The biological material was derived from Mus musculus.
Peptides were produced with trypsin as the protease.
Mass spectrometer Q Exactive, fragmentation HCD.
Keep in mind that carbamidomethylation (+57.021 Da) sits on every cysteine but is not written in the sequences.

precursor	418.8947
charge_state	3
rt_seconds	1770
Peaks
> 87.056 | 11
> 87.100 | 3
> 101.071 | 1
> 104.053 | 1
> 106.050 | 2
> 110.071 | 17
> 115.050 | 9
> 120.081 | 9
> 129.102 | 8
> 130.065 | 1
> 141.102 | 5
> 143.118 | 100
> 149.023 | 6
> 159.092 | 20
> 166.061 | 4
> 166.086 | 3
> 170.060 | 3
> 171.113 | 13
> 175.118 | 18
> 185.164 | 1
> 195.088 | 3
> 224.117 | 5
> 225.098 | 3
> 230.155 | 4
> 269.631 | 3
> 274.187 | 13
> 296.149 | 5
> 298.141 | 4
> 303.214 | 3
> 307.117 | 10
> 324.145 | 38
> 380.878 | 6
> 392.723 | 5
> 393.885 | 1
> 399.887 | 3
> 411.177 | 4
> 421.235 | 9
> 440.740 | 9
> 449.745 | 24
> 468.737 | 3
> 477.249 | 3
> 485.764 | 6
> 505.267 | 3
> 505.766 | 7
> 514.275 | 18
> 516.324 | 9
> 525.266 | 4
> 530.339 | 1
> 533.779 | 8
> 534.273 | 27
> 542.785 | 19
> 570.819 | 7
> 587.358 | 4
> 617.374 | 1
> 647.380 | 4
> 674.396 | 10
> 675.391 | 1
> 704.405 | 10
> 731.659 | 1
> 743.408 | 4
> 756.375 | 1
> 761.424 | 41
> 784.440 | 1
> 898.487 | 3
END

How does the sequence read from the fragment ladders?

The precursor at m/z 418.8947 with charge 3+ has a neutral mass of 1253.662 Da.

y-ion series, C-terminus onward, starting at 19.018 (water plus a proton):
y1 175.118: +156.100 = R
y2 274.187: +99.069 = V
y 516.324: +242.137 = tentatively E + L/I, or K + N, order unknown
y 587.358: +71.034 = A
y 674.396: +87.038 = S
y 761.424: +87.028 = S
y 898.487: +137.063 = H
From the last y ion to the intact peptide (MH+): 356.18 = a gap, not read here

Putting the steps together: [gap 356.18]HSSA[gap 242.137]VR. This is not a full sequence.

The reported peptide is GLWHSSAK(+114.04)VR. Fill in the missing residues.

GLW weighs 356.185, for the gap of 356.18.
K(+114.04) weighs 242.138, for the gap of 242.137.
Peptide mass: 1253.663 Da (calculated).

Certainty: 99%
Peak labels: 110.071 Imm-H | 143.118 a2 | 159.092 Imm-W | 171.113 b2 | 175.118 y1 | 225.098 int(HS) | 274.187 y2 | 296.149 int(WH-28) | 324.145 int(WH) | 399.887 y9^3+ | 411.177 int(WHS) | 440.740 y7-18^2+ | 449.745 y7^2+ | 516.324 y3 | 533.779 y8-18^2+ | 534.273 y8-17^2+ | 542.785 y8^2+ | 587.358 y4 | 674.396 y5 | 743.408 y6-18 | 761.424 y6 | 898.487 y7